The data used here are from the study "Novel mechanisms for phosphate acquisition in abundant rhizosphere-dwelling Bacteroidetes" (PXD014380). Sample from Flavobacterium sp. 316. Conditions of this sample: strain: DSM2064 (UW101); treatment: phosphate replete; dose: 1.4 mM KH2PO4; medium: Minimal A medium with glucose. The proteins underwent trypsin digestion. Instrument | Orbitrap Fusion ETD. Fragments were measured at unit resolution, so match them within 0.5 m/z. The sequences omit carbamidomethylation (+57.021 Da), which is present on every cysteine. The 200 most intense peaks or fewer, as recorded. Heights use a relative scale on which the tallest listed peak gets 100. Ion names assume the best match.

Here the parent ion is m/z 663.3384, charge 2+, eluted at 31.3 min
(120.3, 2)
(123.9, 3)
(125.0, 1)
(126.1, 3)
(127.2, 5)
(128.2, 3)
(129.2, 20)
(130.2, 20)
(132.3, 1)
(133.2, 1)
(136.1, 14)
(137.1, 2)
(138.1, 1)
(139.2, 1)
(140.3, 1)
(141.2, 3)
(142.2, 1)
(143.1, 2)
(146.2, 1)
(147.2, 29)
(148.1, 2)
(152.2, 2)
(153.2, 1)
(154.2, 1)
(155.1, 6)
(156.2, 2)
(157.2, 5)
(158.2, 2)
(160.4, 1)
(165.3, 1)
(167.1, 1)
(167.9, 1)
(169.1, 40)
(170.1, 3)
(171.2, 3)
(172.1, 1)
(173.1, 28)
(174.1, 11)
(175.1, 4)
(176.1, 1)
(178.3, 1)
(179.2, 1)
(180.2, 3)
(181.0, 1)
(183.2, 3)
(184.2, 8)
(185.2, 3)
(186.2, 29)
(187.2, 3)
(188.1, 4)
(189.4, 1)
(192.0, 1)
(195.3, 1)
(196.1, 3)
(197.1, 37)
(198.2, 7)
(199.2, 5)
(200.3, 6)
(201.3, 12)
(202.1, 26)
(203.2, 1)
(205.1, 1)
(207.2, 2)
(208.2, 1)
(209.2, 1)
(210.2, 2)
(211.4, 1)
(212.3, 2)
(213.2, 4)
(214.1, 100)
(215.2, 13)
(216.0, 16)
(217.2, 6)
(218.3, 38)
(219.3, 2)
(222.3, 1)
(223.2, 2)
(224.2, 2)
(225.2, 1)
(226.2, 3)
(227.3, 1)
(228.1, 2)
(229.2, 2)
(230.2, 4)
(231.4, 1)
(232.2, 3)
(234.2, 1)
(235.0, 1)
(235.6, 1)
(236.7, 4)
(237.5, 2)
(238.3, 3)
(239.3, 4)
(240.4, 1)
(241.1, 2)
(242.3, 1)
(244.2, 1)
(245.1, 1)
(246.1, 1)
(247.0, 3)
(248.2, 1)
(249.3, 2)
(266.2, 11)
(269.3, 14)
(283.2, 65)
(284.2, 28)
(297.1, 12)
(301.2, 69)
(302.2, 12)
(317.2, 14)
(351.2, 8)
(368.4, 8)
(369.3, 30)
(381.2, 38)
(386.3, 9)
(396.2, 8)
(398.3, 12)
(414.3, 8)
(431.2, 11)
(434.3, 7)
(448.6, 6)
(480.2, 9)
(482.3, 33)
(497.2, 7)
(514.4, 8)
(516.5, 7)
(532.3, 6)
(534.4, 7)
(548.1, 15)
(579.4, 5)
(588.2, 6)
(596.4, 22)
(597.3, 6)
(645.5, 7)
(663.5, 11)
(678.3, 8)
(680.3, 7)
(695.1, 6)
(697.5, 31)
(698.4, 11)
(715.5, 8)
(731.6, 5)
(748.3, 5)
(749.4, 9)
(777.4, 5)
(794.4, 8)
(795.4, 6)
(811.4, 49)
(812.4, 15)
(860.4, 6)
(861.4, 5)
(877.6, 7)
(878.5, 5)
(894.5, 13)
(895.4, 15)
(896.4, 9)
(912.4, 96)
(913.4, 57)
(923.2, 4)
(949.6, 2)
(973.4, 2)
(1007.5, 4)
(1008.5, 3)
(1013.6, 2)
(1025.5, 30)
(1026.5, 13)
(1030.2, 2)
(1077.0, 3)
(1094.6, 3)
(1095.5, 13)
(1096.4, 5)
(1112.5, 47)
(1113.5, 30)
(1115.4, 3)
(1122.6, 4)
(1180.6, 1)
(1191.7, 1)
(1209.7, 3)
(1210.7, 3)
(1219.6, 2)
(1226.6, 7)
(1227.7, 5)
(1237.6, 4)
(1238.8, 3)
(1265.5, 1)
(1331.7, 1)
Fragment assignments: 147.2 y1 +K; 218.3 y2 +A; 381.2 y3 +Y; 482.3 y4 +T; 596.4 y5 +N; 697.5 y6 +T; 811.4 y7 +N; 912.4 y8 +T; 1025.5 y9 +L; 1112.5 y10 +S; 1226.6 y11 +N; 214.1 b2 +VN; 301.2 b3 +S; 414.3 b4 +L; 129.2 y1-18; 130.2 y1-17; 579.4 y5-17; 680.3 y6-17; 794.4 y7-17; 894.5 y8-18; 895.4 y8-17; 1007.5 y9-18; 1094.6 y10-18; 1095.5 y10-17; 1209.7 y11-17; 196.1 b2-18; 197.1 b2-17; 283.2 b3-18; 396.2 b4-18; 186.2 a2; 386.3 a4; 136.1 Imm-Y; 597.3 y5+i; 698.4 y6+i; 812.4 y7+i; 896.4 y8-17+i; 913.4 y8+i; 1026.5 y9+i; 1096.4 y10-17+i; 1113.5 y10+i; 1210.7 y11-17+i; 1227.7 y11+i
First choice: VNSLTNTNTYAK (confidence 0.99)
Mods: none
Elemental formula: C56H92N16O21
Theoretical neutral mass: 1324.6623 Da
Mass error: -0.0 ppm
Cleavages seen: 11 of 11
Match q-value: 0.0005
Neutral mass: 1324.662 Da